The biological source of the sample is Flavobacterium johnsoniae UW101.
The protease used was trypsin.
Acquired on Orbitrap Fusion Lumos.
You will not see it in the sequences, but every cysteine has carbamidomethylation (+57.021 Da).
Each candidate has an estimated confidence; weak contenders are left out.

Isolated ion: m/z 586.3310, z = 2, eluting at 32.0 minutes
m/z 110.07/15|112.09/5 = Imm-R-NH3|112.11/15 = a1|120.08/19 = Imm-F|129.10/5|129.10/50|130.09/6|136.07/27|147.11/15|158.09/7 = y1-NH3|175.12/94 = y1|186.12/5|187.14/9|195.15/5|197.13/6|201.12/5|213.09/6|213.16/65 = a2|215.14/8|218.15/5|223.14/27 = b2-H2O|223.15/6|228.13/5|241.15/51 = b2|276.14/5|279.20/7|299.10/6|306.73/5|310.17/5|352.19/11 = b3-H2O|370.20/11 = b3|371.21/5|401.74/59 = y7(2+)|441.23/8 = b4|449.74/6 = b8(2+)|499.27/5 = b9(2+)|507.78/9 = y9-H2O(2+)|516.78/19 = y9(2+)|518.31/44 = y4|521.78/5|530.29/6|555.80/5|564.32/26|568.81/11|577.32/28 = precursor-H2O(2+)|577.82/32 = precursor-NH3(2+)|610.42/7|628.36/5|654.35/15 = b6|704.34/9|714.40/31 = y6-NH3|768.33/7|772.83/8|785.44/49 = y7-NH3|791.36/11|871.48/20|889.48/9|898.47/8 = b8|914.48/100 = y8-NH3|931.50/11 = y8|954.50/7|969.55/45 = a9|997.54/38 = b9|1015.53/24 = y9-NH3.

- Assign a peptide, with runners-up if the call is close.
  [+26.0157]-ITEAGRPFVR (0.85)

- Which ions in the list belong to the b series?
  b2, b3, b4, b6, b8 and b9.